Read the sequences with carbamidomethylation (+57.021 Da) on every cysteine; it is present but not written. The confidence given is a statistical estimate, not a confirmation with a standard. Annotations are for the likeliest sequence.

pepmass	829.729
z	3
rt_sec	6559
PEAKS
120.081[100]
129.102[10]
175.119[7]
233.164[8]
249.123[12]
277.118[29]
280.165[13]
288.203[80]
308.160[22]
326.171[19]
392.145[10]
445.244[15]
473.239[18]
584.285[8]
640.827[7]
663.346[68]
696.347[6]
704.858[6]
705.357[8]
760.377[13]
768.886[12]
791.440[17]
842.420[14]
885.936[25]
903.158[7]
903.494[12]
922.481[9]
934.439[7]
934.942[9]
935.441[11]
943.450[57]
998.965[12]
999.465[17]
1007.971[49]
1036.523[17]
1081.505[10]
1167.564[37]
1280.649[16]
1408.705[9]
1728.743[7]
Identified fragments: 175.119 is y1, 288.203 is y2, 663.346 is y5, 791.440 is y6, 922.481 is y7, 1036.523 is y8, 1167.564 is y9, 584.285 is y9 2+, 1280.649 is y10, 640.827 is y10 2+, 1408.705 is y11, 704.858 is y11 2+, 768.886 is y12 2+, 842.420 is y13 2+, 885.936 is y14 2+, 943.450 is y15 2+, 1007.971 is y16 2+, 1081.505 is y17 2+, 326.171 is b3, 473.239 is b4, 696.347 is y11-NH3 2+, 760.377 is y12-NH3 2+, 934.439 is y15-H2O 2+, 934.942 is y15-NH3 2+, 998.965 is y16-H2O 2+, 999.465 is y16-NH3 2+, 308.160 is b3-H2O, 445.244 is a4, 249.123 is int FE-CO, 277.118 is int FE, 392.145 is int FED, 120.081 is imm. F, 705.357 is y11 2+ isotope, 935.441 is y15-NH3 2+ isotope
Putative peptide: [-17.0265]-QTLFEDSFQQIMNMKPYDLR (confident, 99%)
Elemental formula: C111H167N27O34S2; Protein: NEDD4-like E3 ubiquitin-protein ligase WWP2 (WWP2, O00308); Position in protein: 522-541; Residues whose order the peaks leave open: Q1-L3, P16-D18

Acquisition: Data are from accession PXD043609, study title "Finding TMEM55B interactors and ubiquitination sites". Biological source: Homo sapiens. Sample conditions: strain: U2OS; material: cells; genotype: overexpression of TMEM55B-GFP; extract: GFP immunoprecipitation, gel bands. Enzyme: trypsin. Mass spectrometer Orbitrap Fusion Lumos, fragmentation HCD.